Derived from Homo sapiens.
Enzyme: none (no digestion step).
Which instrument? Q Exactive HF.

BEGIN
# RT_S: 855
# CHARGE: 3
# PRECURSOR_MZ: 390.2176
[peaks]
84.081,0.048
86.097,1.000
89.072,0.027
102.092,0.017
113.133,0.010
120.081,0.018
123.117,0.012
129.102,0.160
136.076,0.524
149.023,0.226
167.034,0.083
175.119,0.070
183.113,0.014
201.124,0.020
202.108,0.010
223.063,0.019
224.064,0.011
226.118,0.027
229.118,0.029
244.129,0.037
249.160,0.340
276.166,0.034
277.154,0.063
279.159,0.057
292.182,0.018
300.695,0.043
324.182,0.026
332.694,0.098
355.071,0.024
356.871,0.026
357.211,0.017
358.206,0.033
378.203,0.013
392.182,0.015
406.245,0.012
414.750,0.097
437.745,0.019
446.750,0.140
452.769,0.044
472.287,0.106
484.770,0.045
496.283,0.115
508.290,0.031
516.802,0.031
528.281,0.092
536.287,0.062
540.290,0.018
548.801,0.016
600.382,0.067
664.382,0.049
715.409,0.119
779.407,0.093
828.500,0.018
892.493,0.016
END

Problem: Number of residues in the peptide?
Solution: Residue count: 9.

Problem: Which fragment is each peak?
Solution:
| m/z | ion |
|---|---|
| 84.081 | immonium K-NH3 |
| 86.097 | immonium L/I |
| 136.076 | immonium Y |
| 175.119 | y1 |
| 201.124 | int. LD-CO |
| 229.118 | int. LD |
| 244.129 | int. DK |
| 249.160 | a2 |
| 276.166 | y2 |
| 277.154 | b2 |
| 300.695 | y5-CH4SO 2+ |
| 324.182 | y5-NH3 2+ |
| 332.694 | y5 2+ |
| 357.211 | int. LDK |
| 392.182 | int. YLD |
| 414.750 | y7-CH4SO 2+ |
| 437.745 | y7-H2O 2+ |
| 446.750 | y7 2+ |
| 472.287 | y4-CH4SO |
| 496.283 | y8-CH4SO 2+ |
| 528.281 | y8 2+ |
| 536.287 | y4 |
| 600.382 | y5-CH4SO |
| 664.382 | y5 |
| 715.409 | y6-CH4SO |
| 779.407 | y6 |
| 892.493 | y7 |

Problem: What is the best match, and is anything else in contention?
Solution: IYLDKM[Oxidation]ITR [secure]

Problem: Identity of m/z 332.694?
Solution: The annotation at m/z 332.694 is y5 2+, which stands for the last 5 residues (KMITR), charge 2+.

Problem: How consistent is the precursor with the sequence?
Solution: The calculated value is m/z 390.2180, and the resulting error is -1.0 ppm.

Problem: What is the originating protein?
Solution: Interferon-induced protein 44-like (IFI44L, Q53G44), residues 130 to 138.

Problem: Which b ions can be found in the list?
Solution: b2.